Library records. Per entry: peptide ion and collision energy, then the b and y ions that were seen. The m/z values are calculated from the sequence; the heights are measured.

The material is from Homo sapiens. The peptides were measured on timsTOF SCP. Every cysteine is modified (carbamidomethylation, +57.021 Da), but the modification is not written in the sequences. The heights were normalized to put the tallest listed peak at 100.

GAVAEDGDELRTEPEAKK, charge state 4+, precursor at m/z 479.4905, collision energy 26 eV
m/z 744.3704 (100) "y13(2+)"
m/z 572.3402 (47) "y5"
m/z 844.4103 (45) "y15(2+)"
m/z 686.8570 (42) "y12(2+)"
m/z 600.8328 (40) "y10(2+)"
m/z 536.3115 (36) "y9(2+)"
m/z 479.7694 (29) "y8(2+)"
m/z 475.2875 (27) "y4"
m/z 286.6738 (26) "y5(2+)"
m/z 808.8917 (25) "y14(2+)"
m/z 275.2078 (24) "y2"
m/z 299.1714 (21) "b4"
m/z 802.4305 (20) "y7"
m/z 658.3463 (20) "y11(2+)"
m/z 346.2449 (16) "y3"
m/z 958.5316 (14) "y8"
m/z 428.2140 (14) "b5"
m/z 1214.5648 (7) "b12"

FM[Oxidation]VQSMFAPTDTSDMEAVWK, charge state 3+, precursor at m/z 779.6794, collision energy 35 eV
m/z 522.2381 (100) "b4"
m/z 690.3110 (87) "y12(2+)"
m/z 908.4000 (86) "y16(2+)"
m/z 725.8296 (65) "y13(2+)"
m/z 295.1111 (58) "b2"
m/z 432.2605 (55) "y3"
m/z 965.4397 (52) "y8"
m/z 632.3402 (45) "y5"
m/z 609.2701 (40) "b5"
m/z 958.4161 (39) "b8"

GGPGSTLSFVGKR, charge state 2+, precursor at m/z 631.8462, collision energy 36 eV
m/z 693.4042 (100) "y6"
m/z 457.2041 (69) "b6"
m/z 806.4883 (65) "y7"
m/z 269.1244 (55) "b4"
m/z 360.2354 (52) "y3"
m/z 303.2139 (49) "y2"
m/z 907.5359 (45) "y8"
m/z 804.3887 (38) "b9"
m/z 1051.5895 (37) "y10"
m/z 459.3038 (37) "y4"
m/z 570.2882 (36) "b7"
m/z 356.1565 (28) "b5"
m/z 994.5680 (25) "y9"
m/z 960.4785 (22) "b11"
m/z 606.3722 (21) "y5"

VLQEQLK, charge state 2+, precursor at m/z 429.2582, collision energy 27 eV
m/z 260.1969 (100) "y2"
m/z 645.3566 (96) "y5"
m/z 517.2980 (85) "y4"
m/z 388.2554 (66) "y3"
m/z 598.3195 (59) "b5"
m/z 758.4407 (50) "y6"

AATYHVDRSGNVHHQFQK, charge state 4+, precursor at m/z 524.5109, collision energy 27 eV
m/z 687.3573 (100) "y5"
m/z 586.7758 (97) "b11(2+)"
m/z 776.3924 (80) "y13(2+)"
m/z 844.9218 (75) "y14(2+)"
m/z 422.2398 (72) "y3"
m/z 344.1823 (69) "y5(2+)"
m/z 643.3198 (69) "b6"
m/z 275.1714 (58) "y2"
m/z 550.2984 (57) "y4"
m/z 837.3982 (49) "b15(2+)"
m/z 824.4162 (47) "y6"
m/z 462.2459 (45) "y7(2+)"

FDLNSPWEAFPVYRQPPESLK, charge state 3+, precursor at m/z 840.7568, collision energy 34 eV
m/z 972.5043 (100) "y16(2+)"
m/z 923.9780 (92) "y15(2+)"
m/z 730.8984 (86) "y12(2+)"
m/z 347.2289 (72) "y3"
m/z 766.4170 (68) "y13(2+)"
m/z 376.1867 (55) "b3"
m/z 830.9383 (54) "y14(2+)"
m/z 490.2296 (52) "b4"
m/z 657.3643 (50) "y11(2+)"
m/z 1016.0204 (48) "y17(2+)"
m/z 1073.0419 (48) "y18(2+)"
m/z 1187.5787 (47) "b20(2+)"
m/z 577.2617 (40) "b5"
m/z 974.4730 (16) "b16(2+)"

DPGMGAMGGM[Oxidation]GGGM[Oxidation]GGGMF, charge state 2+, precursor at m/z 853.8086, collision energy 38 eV
m/z 297.1267 (100) "y2"
m/z 672.2480 (74) "y7"
m/z 717.2695 (67) "b8"
m/z 786.2910 (67) "y9"
m/z 468.1911 (65) "y5"
m/z 660.2480 (61) "b7"
m/z 933.3263 (61) "y10"
m/z 354.1482 (60) "y3"
m/z 774.2909 (55) "b9"
m/z 1035.3693 (43) "b12"
m/z 401.1489 (42) "b4"
m/z 978.3478 (37) "b11"
m/z 1092.3907 (37) "b13"
m/z 529.2075 (36) "b6"
m/z 1047.3693 (32) "y12"
m/z 921.3263 (27) "b10"
m/z 990.3478 (6) "y11"

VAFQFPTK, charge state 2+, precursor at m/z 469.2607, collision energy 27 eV
m/z 838.4457 (100) "y7"
m/z 446.2398 (57) "b4"
m/z 620.3402 (47) "y5"
m/z 345.2133 (46) "y3"
m/z 492.2816 (38) "y4"
m/z 690.3610 (36) "b6"
m/z 767.4086 (30) "y6"

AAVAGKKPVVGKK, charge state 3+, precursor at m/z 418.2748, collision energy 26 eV
m/z 506.3373 (100) "y10(2+)"
m/z 627.4188 (66) "y6"
m/z 470.8188 (45) "y9(2+)"
m/z 431.2976 (38) "y4"
m/z 555.8715 (29) "y11(2+)"
m/z 755.5138 (20) "y7"
m/z 591.3901 (15) "y12(2+)"
m/z 332.2292 (14) "y3"
m/z 314.2130 (12) "y6(2+)"
m/z 313.1870 (12) "b4"
m/z 378.2605 (9) "y7(2+)"
m/z 370.2085 (9) "b5"
m/z 553.8558 (9) "b12(2+)"
m/z 275.2078 (8) "y2"
m/z 530.3661 (8) "y5"
m/z 442.3080 (8) "y8(2+)"
m/z 626.3984 (6) "b7"
m/z 822.5196 (6) "b9"
m/z 940.6302 (6) "y9"
m/z 883.6088 (6) "y8"
m/z 1011.6673 (6) "y10"
m/z 921.5880 (4) "b10"
m/z 242.1499 (2) "b3"